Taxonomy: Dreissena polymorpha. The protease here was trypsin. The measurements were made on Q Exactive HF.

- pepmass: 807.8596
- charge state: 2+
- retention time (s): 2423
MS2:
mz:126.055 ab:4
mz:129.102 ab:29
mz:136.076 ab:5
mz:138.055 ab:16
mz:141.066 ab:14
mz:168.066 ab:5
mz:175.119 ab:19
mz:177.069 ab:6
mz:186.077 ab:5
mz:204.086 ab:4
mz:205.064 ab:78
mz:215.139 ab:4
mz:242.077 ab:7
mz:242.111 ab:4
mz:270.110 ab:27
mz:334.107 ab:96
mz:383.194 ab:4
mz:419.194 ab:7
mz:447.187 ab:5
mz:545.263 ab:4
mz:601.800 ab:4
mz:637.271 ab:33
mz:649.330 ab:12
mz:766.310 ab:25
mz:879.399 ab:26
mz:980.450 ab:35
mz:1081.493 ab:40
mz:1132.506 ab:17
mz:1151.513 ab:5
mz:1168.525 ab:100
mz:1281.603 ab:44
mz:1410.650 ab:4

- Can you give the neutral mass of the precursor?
  Take the m/z, subtract 1.00728, multiply what remains by 2, and you get 1613.705 Da.

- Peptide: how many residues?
  Length: 14 residues.

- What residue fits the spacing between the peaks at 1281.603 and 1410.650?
  A residue mass of 129.043, that of glutamate (E), matches the observed gap of 129.047.

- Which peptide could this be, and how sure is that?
  M(+15.99)GEISTTLESC(+57.02)TNR [99%]

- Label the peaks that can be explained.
  141.066: b2-CH4SO
175.119: y1
177.069: a2
205.064: b2
215.139: int(TL)
270.110: b3-CH4SO
334.107: b3
383.194: b4-CH4SO
419.194: a4
447.187: b4
637.271: y5
766.310: y6
879.399: y7
980.450: y8
1081.493: y9
1168.525: y10
1281.603: y11
1410.650: y12

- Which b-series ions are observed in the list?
  b2, b3 and b4.